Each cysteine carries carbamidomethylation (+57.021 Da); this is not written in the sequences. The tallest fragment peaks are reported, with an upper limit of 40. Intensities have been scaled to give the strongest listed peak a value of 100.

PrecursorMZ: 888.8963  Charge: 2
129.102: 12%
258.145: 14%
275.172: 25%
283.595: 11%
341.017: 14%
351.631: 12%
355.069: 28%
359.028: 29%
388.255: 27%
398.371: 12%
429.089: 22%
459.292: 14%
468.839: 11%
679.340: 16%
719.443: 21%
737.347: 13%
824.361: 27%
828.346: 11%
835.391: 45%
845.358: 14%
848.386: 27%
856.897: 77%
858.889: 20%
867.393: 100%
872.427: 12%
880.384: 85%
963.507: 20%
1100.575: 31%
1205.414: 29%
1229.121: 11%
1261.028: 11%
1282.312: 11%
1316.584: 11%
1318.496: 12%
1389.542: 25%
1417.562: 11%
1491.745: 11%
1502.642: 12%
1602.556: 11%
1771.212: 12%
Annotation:
| m/z | ion |
|---|---|
| 129.102 | y1-H2O |
| 258.145 | y2-NH3 |
| 275.172 | y2 |
| 388.255 | y3 |
| 459.292 | y4 |
| 679.340 | y11 2+ |
| 719.443 | y6 |
| 856.897 | prec-CH4SO 2+ |
| 880.384 | prec-NH3 2+ |
| 963.507 | y8 |
| 1100.575 | y9 |
| 1205.414 | b9 |
| 1318.496 | b10 |
| 1389.542 | b11 |
Best candidate: (+43.01)-NM(+15.99)DEQHEDFLALQK
Probability: 0.80
Close rivals: something else (0.20)
Observed mass: 1775.778 Da

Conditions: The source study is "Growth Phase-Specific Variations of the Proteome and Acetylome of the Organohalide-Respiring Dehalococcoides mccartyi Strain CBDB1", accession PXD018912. The specimen is from Dehalococcoides mccartyi CBDB1. Protease for the digest: trypsin.